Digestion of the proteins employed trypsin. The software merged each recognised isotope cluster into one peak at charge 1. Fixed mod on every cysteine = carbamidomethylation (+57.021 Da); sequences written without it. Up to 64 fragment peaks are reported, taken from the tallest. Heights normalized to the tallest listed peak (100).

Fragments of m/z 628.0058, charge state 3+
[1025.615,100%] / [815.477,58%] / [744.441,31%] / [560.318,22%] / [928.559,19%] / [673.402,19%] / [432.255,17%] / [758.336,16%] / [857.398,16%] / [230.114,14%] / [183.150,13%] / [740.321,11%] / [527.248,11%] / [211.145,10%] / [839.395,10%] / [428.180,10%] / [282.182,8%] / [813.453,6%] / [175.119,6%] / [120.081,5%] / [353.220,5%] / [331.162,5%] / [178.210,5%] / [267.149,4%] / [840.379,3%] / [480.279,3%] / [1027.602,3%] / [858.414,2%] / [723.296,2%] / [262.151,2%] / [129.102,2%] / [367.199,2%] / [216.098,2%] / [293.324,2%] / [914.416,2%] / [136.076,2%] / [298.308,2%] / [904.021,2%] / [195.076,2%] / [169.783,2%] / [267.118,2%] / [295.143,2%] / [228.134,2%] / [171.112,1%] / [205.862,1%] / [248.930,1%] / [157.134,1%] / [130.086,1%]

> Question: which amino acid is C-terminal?
Arginine, R.

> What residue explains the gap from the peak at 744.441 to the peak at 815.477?
gap=71.036; residue=alanine (A); residue mass=71.037

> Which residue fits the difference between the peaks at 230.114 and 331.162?
That is a gap of 101.048, so it matches threonine (T) (residue mass 101.048).

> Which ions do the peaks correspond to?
{"GI internal": 171.112, "y1": 175.119, "PL-CO internal": 183.150, "PL internal": 211.145, "b2": 230.114, "y2": 262.151, "PLA internal": 282.182, "b3": 331.162, "PLAA internal": 353.220, "PTDN internal": 428.180, "y4": 432.255, "PTDNV internal": 527.248, "y5": 560.318, "y6": 673.402, "b7-H2O": 740.321, "y7": 744.441, "b7": 758.336, "y8": 815.477, "b8-H2O": 839.395, "b8-NH3": 840.379, "b8": 857.398, "y9": 928.559, "y10": 1025.615}

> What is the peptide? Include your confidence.
* TQTPTDNVPLAAIQGISR | 99%